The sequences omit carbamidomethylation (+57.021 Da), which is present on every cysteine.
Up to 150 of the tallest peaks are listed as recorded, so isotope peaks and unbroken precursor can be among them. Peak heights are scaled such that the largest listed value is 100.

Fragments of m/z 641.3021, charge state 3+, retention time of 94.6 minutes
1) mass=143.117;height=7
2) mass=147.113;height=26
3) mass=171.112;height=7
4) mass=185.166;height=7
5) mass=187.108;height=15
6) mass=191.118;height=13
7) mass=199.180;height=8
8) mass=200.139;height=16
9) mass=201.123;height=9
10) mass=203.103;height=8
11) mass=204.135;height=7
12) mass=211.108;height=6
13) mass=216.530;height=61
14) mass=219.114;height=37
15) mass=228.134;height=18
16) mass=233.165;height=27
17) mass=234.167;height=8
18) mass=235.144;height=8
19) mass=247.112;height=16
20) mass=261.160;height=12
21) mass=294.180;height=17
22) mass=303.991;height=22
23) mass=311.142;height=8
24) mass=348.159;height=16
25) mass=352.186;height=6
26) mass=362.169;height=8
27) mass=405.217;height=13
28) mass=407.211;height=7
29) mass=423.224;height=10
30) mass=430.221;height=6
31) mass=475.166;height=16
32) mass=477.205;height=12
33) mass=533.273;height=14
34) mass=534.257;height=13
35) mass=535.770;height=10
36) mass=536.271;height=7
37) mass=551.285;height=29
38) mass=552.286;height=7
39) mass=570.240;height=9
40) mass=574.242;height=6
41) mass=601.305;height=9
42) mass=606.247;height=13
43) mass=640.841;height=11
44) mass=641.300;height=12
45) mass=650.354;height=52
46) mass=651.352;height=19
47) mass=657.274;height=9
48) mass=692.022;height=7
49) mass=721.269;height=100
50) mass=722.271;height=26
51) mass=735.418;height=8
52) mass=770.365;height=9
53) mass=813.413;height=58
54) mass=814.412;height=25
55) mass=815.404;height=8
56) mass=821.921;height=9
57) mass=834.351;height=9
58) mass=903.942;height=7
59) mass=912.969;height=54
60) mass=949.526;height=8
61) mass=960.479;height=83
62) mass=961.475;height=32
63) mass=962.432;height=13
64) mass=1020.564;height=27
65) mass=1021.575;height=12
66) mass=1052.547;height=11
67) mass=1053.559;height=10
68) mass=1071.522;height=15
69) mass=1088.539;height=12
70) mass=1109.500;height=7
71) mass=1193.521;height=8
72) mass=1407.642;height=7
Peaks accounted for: 147.113 y1 +K, 294.180 y2 +F, 423.224 y3 +E, 551.285 y4 +Q, 650.354 y5 +V, 813.413 y6 +Y, 407.211 y6++, 960.479 y7 +F, 1088.539 y8 +Q, 601.305 y9++ +I, 247.112 b2 +M(ox)V, 348.159 b3 +T, 477.205 b4 +E, 606.247 b5 +E, 721.269 b6 +D, 834.351 b7 +I, 962.432 b8 +Q, 1109.500 b9 +F, 405.217 y3-H2O, 533.273 y4-H2O, 534.257 y4-NH3, 1071.522 y8-NH3, 535.770 y8-H2O++, 657.274 b6-CH4SO, 219.114 a2, 641.300 prec+++, 200.139 VQ-CO internal, 201.123 VT internal, 228.134 VQ internal, 311.142 FY internal, 475.166 TEED internal, 536.271 y8-H2O++ M+1, 552.286 y4 M+1, 651.352 y5 M+1, 722.271 b6 M+1, 814.412 y6 M+1, 961.475 y7 M+1
Candidate: M(ox)VTEEDIQFYVQEFK (confidence 99%)
Formula: C87H128N18O29S; Mass error: +1.5 ppm; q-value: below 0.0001; Protein match: Epoxide hydrolase 2 (EPHX2, F6QS88); Residues: 467-481; Observed mass: 1920.884 Da

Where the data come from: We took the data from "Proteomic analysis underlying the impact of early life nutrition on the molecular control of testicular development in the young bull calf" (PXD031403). The material is from Bos taurus. Experimental condition: material: testes parenchyma. Digest: trypsin. Fragmentation by HCD; spectra measured on Q Exactive.